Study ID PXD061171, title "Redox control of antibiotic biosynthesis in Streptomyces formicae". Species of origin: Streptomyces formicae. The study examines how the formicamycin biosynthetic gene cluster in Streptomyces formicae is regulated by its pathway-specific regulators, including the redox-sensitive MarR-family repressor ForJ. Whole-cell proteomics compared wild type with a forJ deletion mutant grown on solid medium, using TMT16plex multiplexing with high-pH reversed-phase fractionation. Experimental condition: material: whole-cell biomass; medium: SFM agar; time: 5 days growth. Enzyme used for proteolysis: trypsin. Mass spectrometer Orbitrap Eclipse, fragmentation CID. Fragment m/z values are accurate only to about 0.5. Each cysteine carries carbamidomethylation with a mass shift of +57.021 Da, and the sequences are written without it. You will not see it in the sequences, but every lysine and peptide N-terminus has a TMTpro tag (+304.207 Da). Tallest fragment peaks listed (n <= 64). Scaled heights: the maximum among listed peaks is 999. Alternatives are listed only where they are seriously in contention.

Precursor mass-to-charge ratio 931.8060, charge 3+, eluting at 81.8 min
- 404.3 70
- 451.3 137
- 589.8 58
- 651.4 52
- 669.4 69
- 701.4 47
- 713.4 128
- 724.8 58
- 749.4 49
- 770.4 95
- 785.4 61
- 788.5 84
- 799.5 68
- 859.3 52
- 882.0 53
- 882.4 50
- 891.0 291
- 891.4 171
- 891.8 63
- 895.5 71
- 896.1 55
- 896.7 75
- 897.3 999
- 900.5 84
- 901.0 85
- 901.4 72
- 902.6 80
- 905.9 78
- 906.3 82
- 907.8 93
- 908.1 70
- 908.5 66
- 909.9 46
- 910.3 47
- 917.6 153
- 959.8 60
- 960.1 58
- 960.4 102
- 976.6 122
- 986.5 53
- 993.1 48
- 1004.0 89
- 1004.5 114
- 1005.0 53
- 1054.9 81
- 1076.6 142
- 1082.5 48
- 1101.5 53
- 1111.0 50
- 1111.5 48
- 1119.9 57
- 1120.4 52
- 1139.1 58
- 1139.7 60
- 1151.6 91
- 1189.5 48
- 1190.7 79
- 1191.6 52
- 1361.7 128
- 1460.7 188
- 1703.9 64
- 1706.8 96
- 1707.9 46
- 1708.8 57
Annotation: 749.4 (y7), 1004.5 (y10), 917.6 (y19++), 788.5 (b5), 960.4 (b7), 724.8 (b13++), 895.5 (b16++), 986.5 (y10-H2O), 908.5 (y19-H2O++), 770.4 (b5-H2O), 1076.6 (a9)
Candidates:
- TGPLDDGGSSLSGLVEALAESGDVSR, probability 60%
- another sequence or form, probability 40%
Measured neutral mass: 2792.396 Da